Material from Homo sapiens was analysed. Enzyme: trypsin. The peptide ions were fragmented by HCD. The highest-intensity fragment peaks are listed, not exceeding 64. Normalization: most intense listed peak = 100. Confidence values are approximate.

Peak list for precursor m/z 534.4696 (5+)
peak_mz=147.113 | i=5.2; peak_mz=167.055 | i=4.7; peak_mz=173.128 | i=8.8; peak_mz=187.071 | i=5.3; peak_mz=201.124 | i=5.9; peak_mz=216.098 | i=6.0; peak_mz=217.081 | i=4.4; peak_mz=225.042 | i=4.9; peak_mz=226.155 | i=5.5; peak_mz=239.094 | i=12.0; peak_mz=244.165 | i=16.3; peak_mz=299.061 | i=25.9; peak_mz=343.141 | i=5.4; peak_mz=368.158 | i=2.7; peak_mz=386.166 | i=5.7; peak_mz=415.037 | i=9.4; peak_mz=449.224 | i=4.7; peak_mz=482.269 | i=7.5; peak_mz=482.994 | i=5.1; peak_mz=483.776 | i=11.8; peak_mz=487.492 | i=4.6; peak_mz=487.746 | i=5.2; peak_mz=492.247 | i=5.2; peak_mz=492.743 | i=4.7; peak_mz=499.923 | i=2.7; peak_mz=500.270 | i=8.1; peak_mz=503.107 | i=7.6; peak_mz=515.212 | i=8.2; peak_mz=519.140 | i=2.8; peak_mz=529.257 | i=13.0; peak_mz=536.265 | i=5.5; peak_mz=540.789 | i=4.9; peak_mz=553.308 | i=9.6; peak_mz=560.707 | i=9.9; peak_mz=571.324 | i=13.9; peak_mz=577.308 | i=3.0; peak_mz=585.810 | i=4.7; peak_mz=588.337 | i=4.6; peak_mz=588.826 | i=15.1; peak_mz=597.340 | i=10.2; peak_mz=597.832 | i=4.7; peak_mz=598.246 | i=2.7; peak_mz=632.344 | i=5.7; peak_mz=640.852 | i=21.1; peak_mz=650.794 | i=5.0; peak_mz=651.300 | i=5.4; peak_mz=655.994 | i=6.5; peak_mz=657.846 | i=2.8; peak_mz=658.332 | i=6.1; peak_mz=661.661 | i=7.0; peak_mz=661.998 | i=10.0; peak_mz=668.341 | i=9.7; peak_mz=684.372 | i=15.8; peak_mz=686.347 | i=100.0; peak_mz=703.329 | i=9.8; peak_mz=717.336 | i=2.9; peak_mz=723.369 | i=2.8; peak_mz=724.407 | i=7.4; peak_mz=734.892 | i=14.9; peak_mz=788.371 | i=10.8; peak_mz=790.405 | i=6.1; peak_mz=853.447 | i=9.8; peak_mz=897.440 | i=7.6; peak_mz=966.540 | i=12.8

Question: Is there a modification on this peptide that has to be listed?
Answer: No, there is none to report.

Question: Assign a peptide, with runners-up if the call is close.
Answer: {"ERLTADPGGSSETSSQVLENHTKPK": "very high"}

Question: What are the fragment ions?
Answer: 147.113: y1; 187.071: AD internal; 216.098: SQ internal; 217.081: SE internal; 226.155: y2-H2O; 244.165: y2; 386.166: PGGSS internal; 449.224: b9^2; 482.269: b4-H2O; 483.776: y8^2; 492.743: b10^2; 515.212: PGGSSE internal; 536.265: b11^2; 553.308: b5-H2O; 571.324: b5; 588.337: y10-H2O^2; 588.826: y10-NH3^2; 597.340: y10^2; 632.344: y11-NH3^2; 640.852: y11^2; 651.300: b13^2; 661.661: y19^3; 661.998: y19^3 13C; 668.341: b6-H2O; 684.372: y12^2; 686.347: b6; 724.407: y6; 734.892: y13^2; 790.405: y14-H2O^2; 853.447: y7; 897.440: b9; 966.540: y8

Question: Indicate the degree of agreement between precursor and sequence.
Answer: Theory gives m/z 534.4693; the error is then +0.6 ppm.

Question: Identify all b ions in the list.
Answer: b5, b6, b9, b10, b11 and b13.